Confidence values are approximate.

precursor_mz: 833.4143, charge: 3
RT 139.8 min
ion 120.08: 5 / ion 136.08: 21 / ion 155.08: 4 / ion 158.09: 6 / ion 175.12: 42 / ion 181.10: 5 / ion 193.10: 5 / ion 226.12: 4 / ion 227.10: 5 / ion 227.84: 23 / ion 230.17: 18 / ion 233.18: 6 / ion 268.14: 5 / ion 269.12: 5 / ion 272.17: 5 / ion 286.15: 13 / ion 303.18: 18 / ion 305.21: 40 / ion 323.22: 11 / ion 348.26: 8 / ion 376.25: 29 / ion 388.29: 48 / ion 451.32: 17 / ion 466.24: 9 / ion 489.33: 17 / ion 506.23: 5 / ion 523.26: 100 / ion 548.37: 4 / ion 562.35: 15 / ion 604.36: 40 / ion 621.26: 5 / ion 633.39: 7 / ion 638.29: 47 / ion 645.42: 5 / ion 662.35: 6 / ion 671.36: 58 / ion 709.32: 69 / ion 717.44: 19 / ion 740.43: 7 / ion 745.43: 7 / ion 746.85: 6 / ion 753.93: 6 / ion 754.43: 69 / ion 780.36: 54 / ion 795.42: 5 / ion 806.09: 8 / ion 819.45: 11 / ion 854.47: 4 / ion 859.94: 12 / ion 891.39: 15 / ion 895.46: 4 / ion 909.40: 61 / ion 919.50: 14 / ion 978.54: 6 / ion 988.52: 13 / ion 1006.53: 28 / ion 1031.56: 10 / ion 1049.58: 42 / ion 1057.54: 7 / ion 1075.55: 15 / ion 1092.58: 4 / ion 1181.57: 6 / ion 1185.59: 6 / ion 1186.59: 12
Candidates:
- (+304.21)-ALDLDSSC(+47.98)K(+304.21)EAADGYQR - highly likely
Modifications: a TMTpro tag on the N-terminus, trioxidation on C8 and a TMTpro tag on K9; Elemental formula: C91[13C]14H170N24[15N]4O39S; Theoretical neutral mass: 2497.2252 Da; Bond coverage: 15 of 16; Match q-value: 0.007; Taxon: Homo sapiens; Order not fixed by the main ion series: D5-S6
Assignments:
  175.12 y1
  303.18 y2
  466.24 y3
  523.26 y4
  638.29 y5
  709.32 y6
  780.36 y7
  909.40 y8
  671.36 y9^2
  746.85 y10^2
  891.39 y13^2
  376.25 b1
  489.33 b2
  604.36 b3
  717.44 b4
  919.50 b6
  1006.53 b7
  795.42 b9^2
  859.94 b10^2
  895.46 b11^2
  158.09 y1-NH3
  286.15 y2-NH3
  506.23 y4-NH3
  621.26 y5-NH3
  662.35 y9-H2O^2
  988.52 b7-H2O
  348.26 a1
  978.54 a7
  562.35 internal-K(+304.21)E
  633.39 internal-K(+304.21)EA
  136.08 Imm-Y
  305.21 intact tag

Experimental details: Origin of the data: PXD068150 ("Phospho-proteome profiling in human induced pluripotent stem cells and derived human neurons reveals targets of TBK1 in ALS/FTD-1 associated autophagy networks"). Sample origin: Homo sapiens. Sample details: method: TMTpro 18-plex, Orbitrap HCD MS2. Cleavage enzyme: trypsin. Spectra were acquired by HCD fragmentation.